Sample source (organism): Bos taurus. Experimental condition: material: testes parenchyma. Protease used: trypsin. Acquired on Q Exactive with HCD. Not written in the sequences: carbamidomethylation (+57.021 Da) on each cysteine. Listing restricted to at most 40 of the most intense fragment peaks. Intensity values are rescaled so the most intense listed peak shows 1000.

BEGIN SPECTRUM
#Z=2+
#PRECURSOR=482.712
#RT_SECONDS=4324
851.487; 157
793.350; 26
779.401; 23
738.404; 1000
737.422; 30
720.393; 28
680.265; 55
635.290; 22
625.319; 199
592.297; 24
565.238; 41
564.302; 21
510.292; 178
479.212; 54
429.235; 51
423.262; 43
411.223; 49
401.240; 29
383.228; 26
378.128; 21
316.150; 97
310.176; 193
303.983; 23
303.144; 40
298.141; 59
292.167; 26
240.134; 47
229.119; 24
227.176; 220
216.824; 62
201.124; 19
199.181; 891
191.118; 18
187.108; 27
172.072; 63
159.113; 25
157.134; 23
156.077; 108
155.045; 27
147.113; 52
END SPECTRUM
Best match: GNLDDFFH 0.85; or none of these 0.15
PTMs: none; Chemical formula: C44H57N11O14; Calculated mass: 963.4086 Da; Explained intensity: 9%; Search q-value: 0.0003; Organism: Bos taurus; Precursor neutral mass: 963.409 Da; Cleavage: one end was not made by the enzyme
Labelled peaks:
ion	m/z
y1	156.077
y2	303.144
y4	565.238
y5	680.265
y6	793.350
b2	172.072
b2-NH3	155.045